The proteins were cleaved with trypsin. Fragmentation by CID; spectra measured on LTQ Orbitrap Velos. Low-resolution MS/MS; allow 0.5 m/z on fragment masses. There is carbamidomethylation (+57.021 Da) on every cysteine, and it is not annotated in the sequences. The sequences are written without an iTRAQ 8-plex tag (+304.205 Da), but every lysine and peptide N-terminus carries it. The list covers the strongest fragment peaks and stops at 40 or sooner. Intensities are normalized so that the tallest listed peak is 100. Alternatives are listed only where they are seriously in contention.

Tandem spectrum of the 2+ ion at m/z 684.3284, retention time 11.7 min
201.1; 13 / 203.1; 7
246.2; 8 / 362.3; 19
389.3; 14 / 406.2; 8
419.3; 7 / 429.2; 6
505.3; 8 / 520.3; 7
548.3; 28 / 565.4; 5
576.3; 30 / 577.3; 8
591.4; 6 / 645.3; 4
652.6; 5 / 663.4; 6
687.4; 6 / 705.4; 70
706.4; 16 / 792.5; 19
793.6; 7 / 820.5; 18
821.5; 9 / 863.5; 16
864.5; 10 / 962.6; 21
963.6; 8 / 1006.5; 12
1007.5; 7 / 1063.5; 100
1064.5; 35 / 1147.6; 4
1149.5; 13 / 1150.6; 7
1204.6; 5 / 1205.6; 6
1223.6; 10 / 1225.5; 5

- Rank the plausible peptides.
  GGEDEAVCAR
Confidence: 99%

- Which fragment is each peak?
  246.2 = y2, 362.3 = b1, 389.3 = y3-NH3, 406.2 = y3, 419.3 = b2, 505.3 = y4, 520.3 = a3, 548.3 = b3, 576.3 = y5, 577.3 = y5+i, 645.3 = b4-H2O, 663.4 = b4, 687.4 = y6-H2O, 705.4 = y6, 706.4 = y6+i, 792.5 = b5, 793.6 = b5+i, 820.5 = y7, 821.5 = y7+i, 863.5 = b6, 864.5 = b6+i, 962.6 = b7, 963.6 = b7+i, 1006.5 = y9, 1007.5 = y9+i

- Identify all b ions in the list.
  b1, b2, b3, b4, b5, b6 and b7.

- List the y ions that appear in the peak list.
  y2, y3, y4, y5, y6, y7 and y9.